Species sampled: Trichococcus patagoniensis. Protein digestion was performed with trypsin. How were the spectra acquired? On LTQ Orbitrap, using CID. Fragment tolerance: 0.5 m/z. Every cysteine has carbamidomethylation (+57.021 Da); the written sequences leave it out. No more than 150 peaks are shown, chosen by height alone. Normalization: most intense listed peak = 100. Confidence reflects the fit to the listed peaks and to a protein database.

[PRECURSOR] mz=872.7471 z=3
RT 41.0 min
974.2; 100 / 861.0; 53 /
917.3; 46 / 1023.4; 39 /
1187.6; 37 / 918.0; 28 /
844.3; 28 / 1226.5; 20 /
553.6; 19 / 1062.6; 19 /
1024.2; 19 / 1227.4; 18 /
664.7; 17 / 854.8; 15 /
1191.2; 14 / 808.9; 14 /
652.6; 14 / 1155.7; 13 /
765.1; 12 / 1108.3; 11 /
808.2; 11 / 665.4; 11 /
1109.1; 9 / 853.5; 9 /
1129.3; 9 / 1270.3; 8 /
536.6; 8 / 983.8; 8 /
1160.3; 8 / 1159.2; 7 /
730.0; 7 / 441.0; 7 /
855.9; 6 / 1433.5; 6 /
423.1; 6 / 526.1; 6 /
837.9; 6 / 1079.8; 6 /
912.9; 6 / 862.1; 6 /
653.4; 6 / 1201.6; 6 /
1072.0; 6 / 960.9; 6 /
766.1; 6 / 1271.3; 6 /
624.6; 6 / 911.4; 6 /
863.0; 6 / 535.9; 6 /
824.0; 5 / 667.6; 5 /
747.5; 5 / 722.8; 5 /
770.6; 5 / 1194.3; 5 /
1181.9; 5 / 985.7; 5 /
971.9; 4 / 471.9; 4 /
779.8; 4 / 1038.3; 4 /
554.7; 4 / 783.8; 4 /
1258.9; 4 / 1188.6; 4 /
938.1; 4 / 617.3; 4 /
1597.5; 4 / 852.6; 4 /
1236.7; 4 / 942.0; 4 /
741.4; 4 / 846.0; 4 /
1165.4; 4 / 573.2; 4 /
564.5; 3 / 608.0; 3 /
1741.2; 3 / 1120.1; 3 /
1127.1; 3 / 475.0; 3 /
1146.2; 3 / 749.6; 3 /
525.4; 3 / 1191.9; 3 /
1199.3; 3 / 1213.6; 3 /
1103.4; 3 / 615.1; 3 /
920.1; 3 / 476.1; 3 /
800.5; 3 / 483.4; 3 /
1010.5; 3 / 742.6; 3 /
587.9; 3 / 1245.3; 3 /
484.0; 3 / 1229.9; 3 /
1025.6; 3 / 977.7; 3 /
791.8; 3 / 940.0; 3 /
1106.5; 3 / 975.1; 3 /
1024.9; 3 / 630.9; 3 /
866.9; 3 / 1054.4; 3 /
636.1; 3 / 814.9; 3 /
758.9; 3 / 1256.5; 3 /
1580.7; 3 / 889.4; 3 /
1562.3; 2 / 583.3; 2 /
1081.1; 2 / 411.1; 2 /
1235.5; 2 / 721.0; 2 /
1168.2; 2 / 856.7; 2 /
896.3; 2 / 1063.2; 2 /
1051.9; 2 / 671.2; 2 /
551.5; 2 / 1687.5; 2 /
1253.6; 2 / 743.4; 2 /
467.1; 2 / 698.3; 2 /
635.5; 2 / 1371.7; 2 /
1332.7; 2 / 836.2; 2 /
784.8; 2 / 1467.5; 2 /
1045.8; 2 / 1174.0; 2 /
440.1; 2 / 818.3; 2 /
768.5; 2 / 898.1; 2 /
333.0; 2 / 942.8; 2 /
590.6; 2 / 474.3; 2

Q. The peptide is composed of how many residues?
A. It contains 25 residues.

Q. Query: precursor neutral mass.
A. The value is 2615.219 Da, the product of (m/z − 1.00728) and 3.

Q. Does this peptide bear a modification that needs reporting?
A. No, there is none to report.

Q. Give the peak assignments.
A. 664.7 = y12 2+, 808.2 = y15 2+ +GDD, 844.3 = y16 2+ +A, 917.3 = y17 2+ +F, 974.2 = y18 2+ +I, 1023.4 = y19 2+ +V, 1187.6 = y23 2+, 1062.6 = b21-H2O 2+, 1191.2 = b23-H2O 2+, 1226.5 = b24-H2O 2+, 1108.3 = y10 or y21 2+, 1155.7 = b22-H2O 2+ or b12-H2O

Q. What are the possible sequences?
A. QNGTGLVIFAGDDYGMGSSRDWAAK, 99%